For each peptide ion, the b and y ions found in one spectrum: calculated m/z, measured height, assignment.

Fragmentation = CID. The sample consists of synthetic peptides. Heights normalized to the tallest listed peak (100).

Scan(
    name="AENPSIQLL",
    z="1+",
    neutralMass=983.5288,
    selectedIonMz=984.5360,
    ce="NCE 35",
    ions={315.130: (1, "b3"), 373.245: (2, "y3"), 412.183: (1, "b4"), 486.329: (1, "y4"), 499.215: (1, "b5"), 573.361: (1, "y5"), 612.299: (28, "b6"), 670.413: (47, "y6"), 740.357: (32, "b7"), 784.456: (17, "y7"), 853.441: (100, "b8"), 913.499: (1, "y8")}
)

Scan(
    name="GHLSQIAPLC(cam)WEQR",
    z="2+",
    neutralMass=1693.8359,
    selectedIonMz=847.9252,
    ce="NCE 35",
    ions={303.178: (3, "y2"), 308.172: (7, "b3"), 395.204: (2, "b4"), 432.220: (2, "y3"), 459.264: (1, "b9++"), 523.262: (8, "b5"), 530.256: (1, "y8++"), 539.279: (1, "b10++"), 618.299: (12, "y4"), 632.319: (2, "b11++"), 636.346: (38, "b6"), 650.827: (1, "y10++"), 694.343: (1, "y11++"), 707.383: (57, "b7"), 750.885: (2, "y12++"), 778.330: (7, "y5"), 804.436: (3, "b8"), 891.414: (2, "y6"), 917.520: (5, "b9"), 988.467: (100, "y7"), 1059.504: (76, "y8"), 1077.551: (4, "b10"), 1172.588: (25, "y9"), 1263.630: (3, "b11"), 1300.647: (8, "y10"), 1387.679: (19, "y11"), 1392.673: (5, "b12"), 1500.763: (11, "y12"), 1520.731: (3, "b13")}
)

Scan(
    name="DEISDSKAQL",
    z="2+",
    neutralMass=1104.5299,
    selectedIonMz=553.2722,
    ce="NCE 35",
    ions={245.077: (21, "b2"), 260.160: (3, "y2"), 331.179: (3, "y6++"), 331.198: (3, "y3"), 358.161: (12, "b3"), 374.695: (1, "y7++"), 388.177: (1, "b7++"), 423.696: (2, "b8++"), 431.237: (11, "y8++"), 445.193: (6, "b4"), 459.293: (3, "y4"), 487.725: (100, "b9++"), 495.759: (1, "y9++"), 546.325: (6, "y5"), 560.220: (1, "b5"), 647.252: (3, "b6"), 661.352: (11, "y6"), 748.384: (39, "y7"), 775.347: (4, "b7"), 846.384: (6, "b8"), 861.468: (16, "y8"), 974.443: (13, "b9"), 990.510: (1, "y9")}
)

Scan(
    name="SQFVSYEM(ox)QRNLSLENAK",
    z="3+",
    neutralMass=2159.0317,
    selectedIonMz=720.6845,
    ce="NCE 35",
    ions={216.098: (8, "b2"), 218.150: (1, "y2"), 231.121: (1, "y4++"), 331.179: (1, "y6++"), 332.193: (1, "y3"), 363.166: (13, "b3"), 461.235: (1, "y4"), 462.235: (8, "b4"), 522.793: (3, "y9++"), 549.267: (2, "b5"), 574.320: (3, "y5"), 586.823: (2, "y10++"), 636.788: (3, "b10++"), 660.340: (7, "y11++"), 661.352: (12, "y6"), 693.809: (9, "b11++"), 712.330: (8, "b6"), 724.862: (1, "y12++"), 750.351: (11, "b12++"), 774.436: (2, "y7"), 793.867: (3, "b13++"), 806.393: (24, "y13++"), 841.373: (5, "b7"), 849.909: (100, "y14++"), 850.409: (100, "b14++"), 888.479: (3, "y8"), 899.444: (72, "y15++"), 914.930: (1, "b15++"), 971.952: (1, "b16++"), 988.408: (1, "b8"), 1037.007: (1, "y17++"), 1044.580: (1, "y9"), 1116.467: (1, "b9"), 1172.638: (1, "y10"), 1272.568: (1, "b10")}
)

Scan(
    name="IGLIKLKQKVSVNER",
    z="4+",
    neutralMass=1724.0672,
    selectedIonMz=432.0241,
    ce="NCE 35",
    ions={171.113: (1, "b2"), 175.119: (2, "y1"), 209.606: (1, "y3++"), 256.190: (1, "b7+++"), 259.140: (1, "y4++"), 263.192: (1, "b5++"), 284.197: (1, "b3"), 302.656: (1, "y5++"), 304.162: (1, "y2"), 341.574: (1, "b9+++"), 352.190: (1, "y6++"), 363.212: (1, "y9+++"), 383.781: (1, "b7++"), 397.281: (1, "b4"), 400.907: (1, "y10+++"), 403.608: (6, "b11+++"), 416.238: (2, "y7++"), 443.605: (1, "y11+++"), 447.810: (1, "b8++"), 474.645: (1, "b13+++"), 480.267: (1, "y8++"), 481.300: (7, "y12+++"), 511.858: (1, "b9++"), 517.273: (1, "y4"), 517.659: (1, "b14+++"), 518.995: (24, "y13+++"), 525.376: (1, "b5"), 538.002: (100, "y14+++"), 544.315: (1, "y9++"), 561.392: (1, "b10++"), 600.857: (1, "y10++"), 604.305: (2, "y5"), 638.460: (1, "b6"), 654.442: (1, "b12++"), 664.904: (1, "y11++"), 703.373: (1, "y6"), 711.464: (1, "b13++"), 721.446: (1, "y12++"), 766.555: (1, "b7"), 775.985: (1, "b14++"), 806.499: (1, "y14++"), 831.468: (1, "y7"), 894.614: (1, "b8"), 959.527: (1, "y8")}
)

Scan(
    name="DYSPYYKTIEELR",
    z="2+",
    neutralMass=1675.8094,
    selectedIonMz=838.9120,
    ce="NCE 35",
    ions={279.098: (2, "b2"), 288.203: (12, "y2"), 366.130: (2, "b3"), 417.246: (7, "y3"), 459.206: (1, "b7++"), 463.182: (1, "b4"), 526.293: (3, "y8++"), 546.288: (6, "y4"), 566.271: (1, "b9++"), 607.824: (6, "y9++"), 626.246: (2, "b5"), 656.351: (100, "y10++"), 659.372: (10, "y5"), 695.314: (1, "b11++"), 699.867: (45, "y11++"), 760.420: (33, "y6"), 781.398: (63, "y12++"), 789.309: (5, "b6"), 888.515: (25, "y7"), 917.404: (1, "b7"), 1018.452: (3, "b8"), 1051.578: (21, "y8"), 1131.536: (1, "b9"), 1214.642: (5, "y9"), 1260.578: (3, "b10"), 1311.694: (16, "y10"), 1389.621: (5, "b11"), 1398.726: (2, "y11"), 1502.705: (1, "b12")}
)

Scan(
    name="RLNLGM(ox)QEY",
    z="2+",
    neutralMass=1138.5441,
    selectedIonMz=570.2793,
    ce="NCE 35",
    ions={182.081: (14, "y1"), 249.163: (1, "b4++"), 270.192: (6, "b2"), 277.674: (1, "b5++"), 311.124: (3, "y2"), 351.192: (1, "b6++"), 384.235: (7, "b3"), 415.221: (4, "b7++"), 439.182: (6, "y3"), 479.742: (100, "b8++"), 497.319: (13, "b4"), 554.341: (5, "b5"), 586.218: (4, "y4"), 643.239: (5, "y5"), 701.376: (13, "b6"), 756.323: (5, "y6"), 829.435: (12, "b7"), 870.366: (15, "y7"), 958.477: (27, "b8"), 983.450: (1, "y8")}
)

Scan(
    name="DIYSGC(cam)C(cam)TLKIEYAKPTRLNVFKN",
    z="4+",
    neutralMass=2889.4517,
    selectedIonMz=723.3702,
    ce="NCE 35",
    ions={204.616: (1, "y3++"), 229.118: (15, "b2"), 254.150: (1, "y4++"), 261.156: (3, "y2"), 311.171: (2, "y5++"), 331.194: (1, "y8+++"), 363.545: (2, "y9+++"), 392.182: (13, "b3"), 406.244: (3, "y10+++"), 408.224: (7, "y3"), 429.923: (2, "y11+++"), 479.214: (15, "b4"), 484.277: (13, "y12+++"), 496.288: (1, "y8++"), 507.293: (5, "y4"), 527.291: (8, "y13+++"), 536.235: (6, "b5"), 544.814: (19, "y9++"), 599.765: (14, "b10++"), 601.620: (21, "b15+++"), 607.684: (28, "y15+++"), 608.862: (35, "y10++"), 621.336: (16, "y5"), 633.971: (13, "b16+++"), 644.380: (21, "y11++"), 645.379: (12, "y16+++"), 656.307: (17, "b11++"), 679.061: (30, "y17+++"), 696.266: (21, "b6"), 725.912: (6, "y12++"), 732.405: (8, "y18+++"), 734.420: (3, "y6"), 757.382: (7, "b19+++"), 785.749: (48, "y19+++"), 790.433: (86, "y13++"), 802.360: (7, "b13++"), 828.419: (100, "b21+++"), 856.296: (8, "b7"), 877.442: (21, "b22+++"), 890.521: (10, "y7"), 901.926: (7, "b15++"), 911.023: (9, "y15++"), 925.816: (6, "y23+++"), 950.453: (5, "b16++"), 957.344: (12, "b8"), 991.568: (6, "y8"), 1018.089: (21, "y17++"), 1070.428: (7, "b9"), 1079.027: (3, "b18++"), 1088.621: (18, "y9"), 1135.569: (2, "b19++"), 1178.119: (1, "y19++"), 1192.590: (3, "b20++"), 1198.523: (6, "b10"), 1206.630: (1, "y20++"), 1216.716: (3, "y10"), 1242.125: (2, "b21++"), 1250.146: (1, "y21++"), 1287.753: (1, "y11"), 1311.607: (1, "b11"), 1315.659: (4, "b22++"), 1388.220: (1, "y23++"), 1440.650: (1, "b12"), 1603.713: (1, "b13"), 1674.750: (1, "b14")}
)

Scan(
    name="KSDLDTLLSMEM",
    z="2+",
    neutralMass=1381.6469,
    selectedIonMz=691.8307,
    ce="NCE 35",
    ions={216.134: (1, "b2"), 279.101: (16, "y2"), 331.161: (1, "b3"), 387.206: (1, "b7++"), 410.141: (11, "y3"), 444.245: (6, "b4"), 487.264: (3, "b9++"), 497.173: (32, "y4"), 552.784: (6, "b10++"), 559.272: (10, "b5"), 610.258: (27, "y5"), 617.305: (46, "b11++"), 660.320: (18, "b6"), 723.342: (7, "y6"), 773.404: (37, "b7"), 824.389: (9, "y7"), 886.488: (100, "b8"), 939.416: (5, "y8"), 973.520: (35, "b9"), 1052.500: (2, "y9"), 1104.561: (53, "b10"), 1167.527: (1, "y10"), 1233.603: (22, "b11"), 1254.559: (1, "y11")}
)

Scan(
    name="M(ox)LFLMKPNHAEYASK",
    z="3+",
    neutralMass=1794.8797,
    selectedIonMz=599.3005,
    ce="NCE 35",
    ions={234.145: (6, "y2"), 261.127: (13, "b2"), 299.148: (2, "y5++"), 305.182: (4, "y3"), 390.711: (2, "b6++"), 403.196: (6, "y7++"), 408.195: (17, "b3"), 439.237: (1, "b7++"), 460.217: (3, "y8++"), 468.245: (16, "y4"), 508.743: (16, "y9++"), 521.279: (9, "b4"), 564.788: (14, "b9++"), 572.791: (54, "y10++"), 638.311: (21, "y11++"), 652.320: (6, "b5"), 664.828: (10, "b11++"), 668.325: (18, "y6"), 694.853: (26, "y12++"), 746.360: (5, "b12++"), 768.387: (100, "y13++"), 780.415: (5, "b6"), 781.878: (6, "b13++"), 805.384: (6, "y7"), 824.929: (13, "y14++"), 825.394: (18, "b14++"), 877.467: (1, "b7"), 919.427: (2, "y8"), 991.510: (2, "b8"), 1016.480: (20, "y9"), 1144.575: (3, "y10"), 1199.606: (1, "b10"), 1275.615: (1, "y11"), 1328.649: (1, "b11"), 1388.699: (1, "y12")}
)

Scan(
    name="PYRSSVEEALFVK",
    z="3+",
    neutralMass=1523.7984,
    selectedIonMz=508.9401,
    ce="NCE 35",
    ions={147.113: (8, "y1"), 197.128: (4, "y3++"), 209.116: (8, "b3++"), 246.181: (39, "y2"), 252.632: (7, "b4++"), 253.670: (6, "y4++"), 261.123: (35, "b2"), 289.189: (4, "y5++"), 296.148: (22, "b5++"), 345.682: (53, "b6++"), 353.710: (10, "y6++"), 393.250: (81, "y3"), 410.203: (98, "b7++"), 417.224: (24, "b3"), 418.232: (16, "y7++"), 474.725: (100, "b8++"), 504.257: (5, "b4"), 506.334: (4, "y4"), 511.282: (4, "y9++"), 566.785: (23, "b10++"), 577.371: (69, "y5"), 591.289: (36, "b5"), 632.848: (22, "y11++"), 640.320: (33, "b11++"), 689.854: (23, "b12++"), 690.357: (86, "b6"), 706.413: (95, "y6"), 714.380: (45, "y12++"), 819.400: (28, "b7"), 835.456: (80, "y7"), 934.524: (3, "y8"), 948.442: (4, "b8"), 1019.479: (6, "b9"), 1021.556: (2, "y9"), 1132.563: (5, "b10"), 1279.632: (1, "b11")}
)

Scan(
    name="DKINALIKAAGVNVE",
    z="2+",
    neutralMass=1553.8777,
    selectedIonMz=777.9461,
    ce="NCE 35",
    ions={244.129: (3, "b2"), 247.129: (2, "y2"), 357.213: (8, "b3"), 361.172: (10, "y3"), 394.219: (1, "y8++"), 450.761: (1, "y9++"), 460.240: (2, "y4"), 471.256: (5, "b4"), 484.300: (2, "b9++"), 507.303: (2, "y10++"), 517.262: (5, "y5"), 519.819: (1, "b10++"), 542.293: (13, "b5"), 548.330: (1, "b11++"), 588.299: (8, "y6"), 597.864: (9, "b12++"), 599.843: (1, "y12++"), 654.885: (29, "b13++"), 655.377: (50, "b6"), 656.385: (12, "y13++"), 659.336: (12, "y7"), 704.420: (100, "b14++"), 720.433: (32, "y14++"), 768.461: (38, "b7"), 787.431: (37, "y8"), 896.556: (15, "b8"), 900.515: (41, "y9"), 967.594: (18, "b9"), 1013.599: (28, "y10"), 1038.631: (50, "b10"), 1084.636: (14, "y11"), 1095.652: (9, "b11"), 1194.720: (57, "b12"), 1198.679: (30, "y12"), 1308.763: (4, "b13"), 1311.763: (23, "y13"), 1407.832: (1, "b14")}
)

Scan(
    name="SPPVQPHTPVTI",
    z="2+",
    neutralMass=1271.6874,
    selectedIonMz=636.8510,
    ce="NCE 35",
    ions={185.092: (6, "b2"), 233.150: (23, "y2"), 282.145: (9, "b3"), 332.218: (1, "y3"), 372.195: (1, "b7++"), 381.213: (24, "b4"), 429.271: (33, "y4"), 446.748: (1, "y8++"), 471.246: (2, "b9++"), 509.272: (83, "b5"), 520.780: (39, "b10++"), 530.318: (12, "y5"), 544.809: (81, "y10++"), 571.304: (50, "b11++"), 593.335: (29, "y11++"), 606.325: (4, "b6"), 667.377: (5, "y6"), 743.383: (11, "b7"), 764.430: (100, "y7"), 844.431: (38, "b8"), 892.489: (33, "y8"), 941.484: (1, "b9"), 991.557: (6, "y9"), 1040.552: (37, "b10"), 1088.610: (75, "y10"), 1141.600: (2, "b11")}
)